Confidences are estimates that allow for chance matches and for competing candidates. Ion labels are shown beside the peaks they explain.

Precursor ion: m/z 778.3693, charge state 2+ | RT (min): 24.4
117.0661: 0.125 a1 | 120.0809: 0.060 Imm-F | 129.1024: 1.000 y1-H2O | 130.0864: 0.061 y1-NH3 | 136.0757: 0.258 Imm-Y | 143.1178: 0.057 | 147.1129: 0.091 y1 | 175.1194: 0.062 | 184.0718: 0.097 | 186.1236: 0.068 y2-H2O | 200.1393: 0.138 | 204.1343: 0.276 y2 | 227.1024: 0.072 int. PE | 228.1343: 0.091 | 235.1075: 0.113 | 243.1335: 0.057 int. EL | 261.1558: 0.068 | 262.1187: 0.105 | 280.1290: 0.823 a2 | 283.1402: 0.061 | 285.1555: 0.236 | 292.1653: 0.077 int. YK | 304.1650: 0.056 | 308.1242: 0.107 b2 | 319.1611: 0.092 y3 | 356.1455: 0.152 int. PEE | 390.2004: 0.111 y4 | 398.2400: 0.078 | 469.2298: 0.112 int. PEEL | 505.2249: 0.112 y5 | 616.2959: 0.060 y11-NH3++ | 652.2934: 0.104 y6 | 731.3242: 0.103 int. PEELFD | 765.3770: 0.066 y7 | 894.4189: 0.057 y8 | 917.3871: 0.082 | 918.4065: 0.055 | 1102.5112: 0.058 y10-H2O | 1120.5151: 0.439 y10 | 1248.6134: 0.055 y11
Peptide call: (+57.02)-SYKPEELFDADGK [0.70]

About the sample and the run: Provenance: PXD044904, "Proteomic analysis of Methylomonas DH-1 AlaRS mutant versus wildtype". Biological source: Methylomonas sp. Conditions of this sample: strain: DH-1; material: cells; medium: nitrate mineral salts medium with 20% methane. The protein sample was treated with trypsin for digestion. The measurements used Q Exactive Plus as the mass spectrometer and HCD for fragmentation.